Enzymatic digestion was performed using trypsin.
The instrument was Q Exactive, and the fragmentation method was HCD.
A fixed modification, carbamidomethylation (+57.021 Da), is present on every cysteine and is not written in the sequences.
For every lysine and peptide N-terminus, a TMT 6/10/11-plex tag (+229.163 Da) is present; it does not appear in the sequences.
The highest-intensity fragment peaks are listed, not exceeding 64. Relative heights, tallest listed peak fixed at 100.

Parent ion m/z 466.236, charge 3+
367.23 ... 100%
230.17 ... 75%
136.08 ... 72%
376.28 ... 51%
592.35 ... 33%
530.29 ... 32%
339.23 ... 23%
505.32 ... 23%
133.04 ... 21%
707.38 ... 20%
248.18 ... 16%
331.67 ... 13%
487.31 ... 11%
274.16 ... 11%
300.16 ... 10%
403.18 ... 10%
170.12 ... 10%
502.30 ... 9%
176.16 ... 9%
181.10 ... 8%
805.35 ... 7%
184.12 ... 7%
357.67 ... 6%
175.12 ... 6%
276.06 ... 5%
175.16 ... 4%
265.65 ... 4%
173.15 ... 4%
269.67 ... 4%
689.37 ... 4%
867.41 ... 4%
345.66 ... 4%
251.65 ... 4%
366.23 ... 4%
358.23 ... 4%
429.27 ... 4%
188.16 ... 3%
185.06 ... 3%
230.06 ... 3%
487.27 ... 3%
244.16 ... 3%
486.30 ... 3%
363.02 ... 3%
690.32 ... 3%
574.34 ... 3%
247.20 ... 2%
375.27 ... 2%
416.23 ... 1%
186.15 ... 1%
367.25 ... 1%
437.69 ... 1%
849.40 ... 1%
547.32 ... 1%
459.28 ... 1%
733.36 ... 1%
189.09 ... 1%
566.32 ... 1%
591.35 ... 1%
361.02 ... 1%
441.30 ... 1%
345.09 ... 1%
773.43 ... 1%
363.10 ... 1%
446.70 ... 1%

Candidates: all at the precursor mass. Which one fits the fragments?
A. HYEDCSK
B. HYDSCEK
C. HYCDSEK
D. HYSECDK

Answer: C
Number of matched b and y ions: 6 for A, 8 for B, 14 for C and 6 for D.

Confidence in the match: firm
Fragment annotation: 133.04: immonium C(cam); 136.08: immonium Y; 184.12: b1++; 230.17: cleaved tag; 244.16: y2-H2O++; 265.65: b2++; 276.06: int. CD; 339.23: a1; 345.09: int. CDS-H2O; 345.66: b3++; 363.10: int. CDS; 367.23: b1; 376.28: y1; 403.18: b4++; 437.69: b5-H2O++; 446.70: b5++; 487.31: y2-H2O; 502.30: a2; 505.32: y2; 530.29: b2; 574.34: y3-H2O; 592.35: y3; 689.37: y4-H2O; 690.32: b3; 707.38: y4; 805.35: b4; 849.40: y5-H2O; 867.41: y5